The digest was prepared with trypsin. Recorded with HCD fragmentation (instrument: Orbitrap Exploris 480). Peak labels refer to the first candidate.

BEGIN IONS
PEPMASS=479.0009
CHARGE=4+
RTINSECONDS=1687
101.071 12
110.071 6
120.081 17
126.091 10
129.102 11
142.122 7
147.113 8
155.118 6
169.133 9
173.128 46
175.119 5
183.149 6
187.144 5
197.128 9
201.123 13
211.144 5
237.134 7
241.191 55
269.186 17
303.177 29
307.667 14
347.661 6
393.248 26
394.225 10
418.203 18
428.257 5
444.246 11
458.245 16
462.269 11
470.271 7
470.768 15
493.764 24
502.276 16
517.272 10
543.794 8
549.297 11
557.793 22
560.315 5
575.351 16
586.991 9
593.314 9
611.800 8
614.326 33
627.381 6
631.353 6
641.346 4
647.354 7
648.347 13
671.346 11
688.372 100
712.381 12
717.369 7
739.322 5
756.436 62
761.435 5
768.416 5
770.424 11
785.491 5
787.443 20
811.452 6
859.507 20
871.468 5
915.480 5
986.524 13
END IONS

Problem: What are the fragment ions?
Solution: y1 +R at 175.119; y2 +Q at 303.177; y3 +D at 418.203; y4 +V at 517.272; y5 +P at 614.326; y5++ at 307.667; b2 +VH at 237.134; b6 at 768.416; b7 +F at 915.480; b7++ at 458.245; b8 +A at 986.524; b8++ at 493.764; b9++ +Q at 557.793; b10++ +A at 593.314; imm. Q at 101.071; imm. H at 110.071; imm. F at 120.081

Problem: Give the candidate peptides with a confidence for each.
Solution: VHIRDFFAQANPVDQR
P(correct): 0.99
Alternative assignments: none found

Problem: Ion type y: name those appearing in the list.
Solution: y1, y2, y3, y4 and y5.

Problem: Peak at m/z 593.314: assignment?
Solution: The m/z 593.314 peak is b10++, meaning the first 10 residues (VHIRDFFAQA), charge 2+.

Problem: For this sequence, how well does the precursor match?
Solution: Expected m/z 478.9999; deviation +2.1 ppm.

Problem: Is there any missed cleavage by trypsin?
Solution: 1 (after R4).